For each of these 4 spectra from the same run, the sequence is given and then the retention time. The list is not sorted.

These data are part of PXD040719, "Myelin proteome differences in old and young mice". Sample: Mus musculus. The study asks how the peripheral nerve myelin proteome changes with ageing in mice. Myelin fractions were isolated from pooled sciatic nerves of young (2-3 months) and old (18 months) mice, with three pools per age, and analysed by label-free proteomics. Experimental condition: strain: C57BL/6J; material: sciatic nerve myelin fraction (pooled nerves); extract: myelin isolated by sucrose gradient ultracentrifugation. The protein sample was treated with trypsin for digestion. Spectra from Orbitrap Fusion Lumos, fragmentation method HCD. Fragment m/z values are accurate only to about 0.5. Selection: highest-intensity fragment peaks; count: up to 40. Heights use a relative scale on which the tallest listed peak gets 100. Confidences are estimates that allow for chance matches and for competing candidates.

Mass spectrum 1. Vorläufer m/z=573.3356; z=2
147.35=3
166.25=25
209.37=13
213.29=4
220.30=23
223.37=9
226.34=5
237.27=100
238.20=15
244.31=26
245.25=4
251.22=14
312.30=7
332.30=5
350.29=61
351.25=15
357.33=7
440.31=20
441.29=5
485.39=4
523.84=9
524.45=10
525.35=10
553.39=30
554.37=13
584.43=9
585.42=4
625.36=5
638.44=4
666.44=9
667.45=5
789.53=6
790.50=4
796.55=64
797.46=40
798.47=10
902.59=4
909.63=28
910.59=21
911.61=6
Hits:
#1 VHLPDVQLPK | 0.99
Fragment assignments:
ion	m/z
y(1)	147.35
y(2)-H2O	226.34
b(2)	237.27
y(2)	244.31
b(3)-H2O	332.30
b(3)	350.29
b(3) isotope	351.25
y(3)	357.33
y(4)	485.39
y(9)^2+	523.84
y(5)	584.43
y(5) isotope	585.42
b(7)	789.53
y(7)	796.55
y(7) isotope	797.46
b(8)	902.59
y(8)	909.63
Recorded at 38.7 min

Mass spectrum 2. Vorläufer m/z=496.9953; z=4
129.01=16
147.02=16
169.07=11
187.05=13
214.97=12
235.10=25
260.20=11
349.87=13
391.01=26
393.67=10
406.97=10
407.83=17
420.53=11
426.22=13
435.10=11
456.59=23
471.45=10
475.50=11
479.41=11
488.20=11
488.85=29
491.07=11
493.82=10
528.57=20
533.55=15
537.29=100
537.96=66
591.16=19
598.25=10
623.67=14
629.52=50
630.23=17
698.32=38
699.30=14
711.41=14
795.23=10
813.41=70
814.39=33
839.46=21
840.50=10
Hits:
#1 VDSSHDRDPHQLNSHLK | 0.99
Fragment assignments:
ion	m/z
y(1)-H2O	129.01
y(1)	147.02
a(2)	187.05
b(2)	214.97
y(2)	260.20
b(8)^2+	456.59
y(8)^2+	488.85
y(9)^2+	537.29
y(15)^3+	591.16
y(5)	598.25
y(16)^3+	629.52
y(6)	711.41
b(14)^2+	795.23
y(7)	839.46
y(7) isotope	840.50
Recorded at 15.0 min

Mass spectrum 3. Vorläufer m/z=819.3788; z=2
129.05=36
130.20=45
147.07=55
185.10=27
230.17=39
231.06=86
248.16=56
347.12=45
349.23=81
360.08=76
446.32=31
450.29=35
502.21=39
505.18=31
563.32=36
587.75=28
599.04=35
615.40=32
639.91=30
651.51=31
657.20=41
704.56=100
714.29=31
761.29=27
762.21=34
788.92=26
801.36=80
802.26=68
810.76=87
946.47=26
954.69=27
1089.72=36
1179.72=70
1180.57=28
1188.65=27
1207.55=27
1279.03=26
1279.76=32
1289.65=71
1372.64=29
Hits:
#1 DDEVDETREVTTTK | 0.99
Fragment assignments:
ion	m/z
y(1)-H2O	129.05
y(1)	147.07
b(2)	231.06
y(2)	248.16
y(3)	349.23
b(3)	360.08
y(4)	450.29
y(11)^2+	639.91
y(12)^2+	704.56
y(13)^2+	762.21
parent-H2O^2+	810.76
y(10)	1179.72
y(10) isotope	1180.57
b(10)	1188.65
b(11)	1289.65
b(12)-H2O	1372.64
Recorded at 18.7 min

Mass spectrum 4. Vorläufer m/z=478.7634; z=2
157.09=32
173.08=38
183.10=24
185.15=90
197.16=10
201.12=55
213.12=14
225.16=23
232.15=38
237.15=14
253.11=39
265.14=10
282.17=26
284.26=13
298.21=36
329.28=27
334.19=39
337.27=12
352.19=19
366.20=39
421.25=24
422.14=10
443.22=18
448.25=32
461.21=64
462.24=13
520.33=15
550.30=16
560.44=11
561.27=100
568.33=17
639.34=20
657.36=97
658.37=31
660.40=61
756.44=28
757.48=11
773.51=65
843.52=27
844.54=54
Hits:
#1 ISVPVHSFA | 0.99
Fragment assignments:
ion	m/z
a(2)	173.08
b(2)-H2O	183.10
b(2)	201.12
y(2)	237.15
b(3)-H2O	282.17
y(6)^2+	329.28
y(4)-H2O	443.22
y(4)	461.21
y(4) isotope	462.24
y(5)	560.44
y(6)-H2O	639.34
y(6)	657.36
y(6) isotope	658.37
y(7)	756.44
y(7) isotope	757.48
y(8)	843.52
Recorded at 29.8 min